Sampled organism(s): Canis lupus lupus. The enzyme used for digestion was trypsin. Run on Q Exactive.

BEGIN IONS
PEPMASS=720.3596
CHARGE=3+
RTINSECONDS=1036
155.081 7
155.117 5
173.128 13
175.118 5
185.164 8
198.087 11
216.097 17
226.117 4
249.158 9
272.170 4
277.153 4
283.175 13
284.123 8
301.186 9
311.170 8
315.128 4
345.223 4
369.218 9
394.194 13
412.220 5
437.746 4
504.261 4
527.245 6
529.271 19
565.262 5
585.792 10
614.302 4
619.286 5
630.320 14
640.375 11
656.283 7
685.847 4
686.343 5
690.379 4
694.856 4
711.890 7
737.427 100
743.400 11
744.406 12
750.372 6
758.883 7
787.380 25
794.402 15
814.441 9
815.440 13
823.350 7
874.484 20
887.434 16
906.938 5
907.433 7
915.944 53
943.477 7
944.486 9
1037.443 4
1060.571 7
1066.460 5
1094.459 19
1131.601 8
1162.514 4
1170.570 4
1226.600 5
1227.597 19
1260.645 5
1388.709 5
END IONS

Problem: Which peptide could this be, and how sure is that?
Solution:
* AGSIGGEAQQEAWHPPSALPR, probability 99%

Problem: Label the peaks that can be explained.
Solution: 175.118: y1, 198.087: b3-18, 216.097: b3, 272.170: y2, 311.170: b4-18, 315.128: int(GGEA), 369.218: y7(2+), 437.746: y8(2+), 640.375: y6, 685.847: y12-18(2+), 686.343: y12-17(2+), 694.856: y12(2+), 737.427: y7, 750.372: y13-17(2+), 758.883: y13(2+), 794.402: y14(2+), 874.484: y8, 887.434: y16(2+), 906.938: y17-18(2+), 907.433: y17-17(2+), 915.944: y17(2+), 1060.571: y9, 1131.601: y10, 1260.645: y11, 1388.709: y12